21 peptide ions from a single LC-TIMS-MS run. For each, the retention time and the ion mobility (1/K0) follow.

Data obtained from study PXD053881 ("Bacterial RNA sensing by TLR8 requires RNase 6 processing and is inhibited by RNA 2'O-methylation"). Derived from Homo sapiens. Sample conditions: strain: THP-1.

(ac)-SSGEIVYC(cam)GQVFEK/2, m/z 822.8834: 59.0 min, 1/K0 1.047
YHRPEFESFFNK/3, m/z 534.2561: 6.2 min, 1/K0 0.796
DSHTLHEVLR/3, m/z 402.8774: 13.7 min, 1/K0 0.757
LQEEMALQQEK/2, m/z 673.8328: 26.2 min, 1/K0 0.946
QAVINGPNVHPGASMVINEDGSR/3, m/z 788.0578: 48.4 min, 1/K0 0.932
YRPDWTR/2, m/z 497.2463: 13.7 min, 1/K0 0.831
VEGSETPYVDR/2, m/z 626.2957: 17.3 min, 1/K0 0.921
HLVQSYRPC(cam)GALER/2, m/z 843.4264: 19.9 min, 1/K0 1.102
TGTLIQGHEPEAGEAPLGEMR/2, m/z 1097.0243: 48.7 min, 1/K0 1.216
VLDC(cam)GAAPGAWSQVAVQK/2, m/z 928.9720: 57.1 min, 1/K0 1.127
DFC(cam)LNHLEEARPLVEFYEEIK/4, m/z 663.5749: 86.0 min, 1/K0 0.904
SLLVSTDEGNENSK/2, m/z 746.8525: 24.5 min, 1/K0 0.981
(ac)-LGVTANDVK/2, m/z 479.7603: 24.0 min, 1/K0 0.826
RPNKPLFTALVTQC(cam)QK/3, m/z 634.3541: 37.7 min, 1/K0 0.878
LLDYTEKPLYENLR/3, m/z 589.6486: 58.9 min, 1/K0 0.879
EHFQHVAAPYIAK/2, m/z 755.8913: 24.7 min, 1/K0 1.012
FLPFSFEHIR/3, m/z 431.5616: 68.9 min, 1/K0 0.770
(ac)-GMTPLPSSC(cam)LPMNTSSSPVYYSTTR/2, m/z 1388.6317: 88.5 min, 1/K0 1.398
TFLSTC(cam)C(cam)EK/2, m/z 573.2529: 20.9 min, 1/K0 0.890
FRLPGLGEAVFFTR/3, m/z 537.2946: 82.5 min, 1/K0 0.820
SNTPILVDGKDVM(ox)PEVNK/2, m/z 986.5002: 41.1 min, 1/K0 1.149